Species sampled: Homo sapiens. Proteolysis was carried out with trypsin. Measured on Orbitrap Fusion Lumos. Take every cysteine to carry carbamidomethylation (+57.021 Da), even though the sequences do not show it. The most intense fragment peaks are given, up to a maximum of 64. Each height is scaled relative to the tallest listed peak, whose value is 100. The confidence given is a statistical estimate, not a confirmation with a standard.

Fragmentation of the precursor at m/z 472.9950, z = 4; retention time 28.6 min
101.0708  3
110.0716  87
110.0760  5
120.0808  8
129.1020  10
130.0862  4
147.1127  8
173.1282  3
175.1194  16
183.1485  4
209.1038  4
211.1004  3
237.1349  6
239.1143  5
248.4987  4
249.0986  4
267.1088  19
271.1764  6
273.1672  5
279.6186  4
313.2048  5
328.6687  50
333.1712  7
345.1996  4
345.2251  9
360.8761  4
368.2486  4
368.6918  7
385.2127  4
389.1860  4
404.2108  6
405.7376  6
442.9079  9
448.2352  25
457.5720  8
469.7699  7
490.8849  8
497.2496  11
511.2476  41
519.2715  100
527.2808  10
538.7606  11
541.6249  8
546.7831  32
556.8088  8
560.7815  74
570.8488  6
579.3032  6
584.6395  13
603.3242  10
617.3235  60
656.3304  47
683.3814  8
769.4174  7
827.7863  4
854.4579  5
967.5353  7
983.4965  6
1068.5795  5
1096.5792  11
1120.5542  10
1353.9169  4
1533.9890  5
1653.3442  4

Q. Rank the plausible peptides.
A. HEEQPRPFVLHACLR, probability 99%

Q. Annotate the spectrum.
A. 519.2715 y4; 110.0716 imm H; 560.7815 b9++; 617.3235 b10++; 328.6687 y5++; 656.3304 y5; 511.2476 b8++; 448.2352 y3; 267.1088 b2; 175.1194 y1; 584.6395 y14+++; 1120.5542 b9; 683.3814 y11++; 541.6249 y13+++; 120.0808 imm F; 457.5720 b11+++; 556.8088 y9++; 769.4174 y6; 271.1764 y2-NH3; 239.1143 a2; 385.2127 y6++; 209.1038 int(HA); 249.0986 b2-H2O; 389.1860 b6++; 101.0708 imm Q

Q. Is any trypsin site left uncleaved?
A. None present.

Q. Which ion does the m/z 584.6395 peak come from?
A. Peak at m/z 584.6395, assigned y14+++: the last 14 residues (EEQPRPFVLHACLR), charge 3+.

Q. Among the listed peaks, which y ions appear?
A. y1, y3, y4, y5, y6, y9, y11, y13 and y14.